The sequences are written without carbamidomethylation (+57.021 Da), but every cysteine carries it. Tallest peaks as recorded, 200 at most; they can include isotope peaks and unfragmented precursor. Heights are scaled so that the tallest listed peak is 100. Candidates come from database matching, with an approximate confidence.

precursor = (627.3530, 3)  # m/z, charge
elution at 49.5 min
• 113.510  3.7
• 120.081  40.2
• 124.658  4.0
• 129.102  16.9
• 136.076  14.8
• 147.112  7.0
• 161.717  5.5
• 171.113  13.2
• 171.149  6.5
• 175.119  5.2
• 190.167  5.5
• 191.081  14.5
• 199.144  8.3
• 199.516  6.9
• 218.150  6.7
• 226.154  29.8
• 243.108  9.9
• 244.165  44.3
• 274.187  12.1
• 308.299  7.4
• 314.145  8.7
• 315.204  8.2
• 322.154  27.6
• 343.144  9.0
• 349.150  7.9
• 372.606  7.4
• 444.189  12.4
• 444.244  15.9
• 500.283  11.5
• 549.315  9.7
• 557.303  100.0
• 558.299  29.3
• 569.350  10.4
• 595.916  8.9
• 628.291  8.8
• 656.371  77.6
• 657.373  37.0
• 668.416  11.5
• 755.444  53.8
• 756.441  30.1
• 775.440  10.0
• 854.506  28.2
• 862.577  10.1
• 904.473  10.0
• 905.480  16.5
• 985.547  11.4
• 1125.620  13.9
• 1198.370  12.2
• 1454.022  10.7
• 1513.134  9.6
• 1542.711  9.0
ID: TPMNLPKLMVVVGGQAPK (prob. 0.99)
Monoisotopic mass: 1879.0423 Da; Precursor mass error: -2.8 ppm; Source protein: Kelch-like protein 2 (KLHL2, O95198); Location: 301-318
Assignments: y1-18 (129.102); y1 (147.112); a2 (171.113); int VV-28 (171.149); int VV (199.144); y2-18 (226.154); int GGQ (243.108); y2 (244.165); int GGQA (314.145); y3 (315.204); int PMN (343.144); b4 (444.189); y5 (500.283); y6 (557.303); int PKLMV (569.350); y7 (656.371); y7 iso1 (657.373); int PKLMVV (668.416); y8 (755.444); y8 iso1 (756.441); y9 (854.506); y10 (985.547); b10 (1125.620)

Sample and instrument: The analysed material came from Homo sapiens. The proteins were cleaved with trypsin. For these spectra the fragmentation method was HCD.